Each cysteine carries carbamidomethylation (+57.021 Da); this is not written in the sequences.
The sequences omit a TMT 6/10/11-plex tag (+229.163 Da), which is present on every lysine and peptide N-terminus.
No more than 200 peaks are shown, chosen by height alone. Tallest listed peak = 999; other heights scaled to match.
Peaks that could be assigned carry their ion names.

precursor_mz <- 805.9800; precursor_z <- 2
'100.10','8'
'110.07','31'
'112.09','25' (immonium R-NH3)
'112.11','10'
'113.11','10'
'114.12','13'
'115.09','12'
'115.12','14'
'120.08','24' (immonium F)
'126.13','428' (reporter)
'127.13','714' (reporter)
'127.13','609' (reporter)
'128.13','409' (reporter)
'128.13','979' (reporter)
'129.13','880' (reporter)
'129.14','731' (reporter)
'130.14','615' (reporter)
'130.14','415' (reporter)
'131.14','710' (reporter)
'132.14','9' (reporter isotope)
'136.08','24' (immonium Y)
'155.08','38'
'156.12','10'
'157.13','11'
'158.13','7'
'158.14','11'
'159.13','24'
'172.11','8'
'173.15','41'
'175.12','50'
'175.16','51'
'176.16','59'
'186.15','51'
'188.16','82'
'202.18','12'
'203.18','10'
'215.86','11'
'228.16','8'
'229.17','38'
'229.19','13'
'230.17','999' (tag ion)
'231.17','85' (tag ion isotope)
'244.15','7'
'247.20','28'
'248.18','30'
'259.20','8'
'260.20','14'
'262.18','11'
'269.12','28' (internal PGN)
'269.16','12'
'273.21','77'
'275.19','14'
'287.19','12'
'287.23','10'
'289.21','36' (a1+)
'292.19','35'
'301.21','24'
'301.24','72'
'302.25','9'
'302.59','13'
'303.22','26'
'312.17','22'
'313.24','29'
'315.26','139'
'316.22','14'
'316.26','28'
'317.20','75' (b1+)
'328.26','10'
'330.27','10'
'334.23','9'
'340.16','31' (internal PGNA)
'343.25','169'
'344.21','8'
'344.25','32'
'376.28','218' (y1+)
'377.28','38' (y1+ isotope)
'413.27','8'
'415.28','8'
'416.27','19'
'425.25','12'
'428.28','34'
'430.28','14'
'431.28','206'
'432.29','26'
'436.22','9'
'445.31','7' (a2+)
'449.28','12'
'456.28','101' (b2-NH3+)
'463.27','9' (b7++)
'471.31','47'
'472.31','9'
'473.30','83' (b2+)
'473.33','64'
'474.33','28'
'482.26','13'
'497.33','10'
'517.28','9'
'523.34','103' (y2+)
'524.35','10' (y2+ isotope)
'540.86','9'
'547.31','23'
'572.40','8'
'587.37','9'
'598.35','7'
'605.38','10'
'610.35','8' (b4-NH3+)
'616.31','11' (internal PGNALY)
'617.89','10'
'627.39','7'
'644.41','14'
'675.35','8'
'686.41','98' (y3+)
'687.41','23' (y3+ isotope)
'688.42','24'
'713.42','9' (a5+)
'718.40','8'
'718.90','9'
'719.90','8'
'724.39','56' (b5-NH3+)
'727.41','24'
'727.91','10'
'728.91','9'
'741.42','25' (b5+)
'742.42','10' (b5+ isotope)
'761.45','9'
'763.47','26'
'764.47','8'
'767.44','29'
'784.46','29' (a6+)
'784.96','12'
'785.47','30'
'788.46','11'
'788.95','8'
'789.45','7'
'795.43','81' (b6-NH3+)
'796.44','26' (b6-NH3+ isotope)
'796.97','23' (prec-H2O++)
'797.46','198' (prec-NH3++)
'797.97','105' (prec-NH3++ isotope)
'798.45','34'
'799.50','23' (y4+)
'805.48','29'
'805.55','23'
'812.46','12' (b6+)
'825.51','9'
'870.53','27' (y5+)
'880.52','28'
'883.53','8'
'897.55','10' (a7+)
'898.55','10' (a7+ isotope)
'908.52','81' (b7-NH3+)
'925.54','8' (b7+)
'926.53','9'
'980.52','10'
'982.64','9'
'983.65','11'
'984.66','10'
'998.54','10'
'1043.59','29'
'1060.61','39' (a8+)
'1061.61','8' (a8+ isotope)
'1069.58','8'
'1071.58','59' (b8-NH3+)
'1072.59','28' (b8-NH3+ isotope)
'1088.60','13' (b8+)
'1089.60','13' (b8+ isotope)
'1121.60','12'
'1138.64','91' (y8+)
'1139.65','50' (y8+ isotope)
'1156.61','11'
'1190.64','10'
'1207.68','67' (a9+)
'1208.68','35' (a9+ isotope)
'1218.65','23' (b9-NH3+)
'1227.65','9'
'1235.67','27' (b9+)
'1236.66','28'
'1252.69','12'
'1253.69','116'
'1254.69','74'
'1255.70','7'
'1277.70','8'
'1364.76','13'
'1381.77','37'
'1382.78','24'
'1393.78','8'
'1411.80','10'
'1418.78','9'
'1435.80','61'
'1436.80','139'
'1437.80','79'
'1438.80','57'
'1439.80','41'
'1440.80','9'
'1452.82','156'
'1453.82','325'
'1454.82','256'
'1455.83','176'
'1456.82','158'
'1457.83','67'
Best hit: SRPGNALYFK, near certain, 99%
Modified residues: only the fixed ones
Monoisotopic mass: 1609.9346 Da
Cleavages seen: 7 of 9
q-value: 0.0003
Source protein: Delta-sarcoglycan (Sgcd, P82347)
Residues: 95-104
Organism: Mus musculus
Observed mass: 1609.945 Da

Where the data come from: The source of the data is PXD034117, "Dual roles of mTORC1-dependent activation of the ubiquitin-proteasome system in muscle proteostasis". The specimen is from Mus musculus. Protein cleavage by trypsin. Recorded on Q Exactive HF.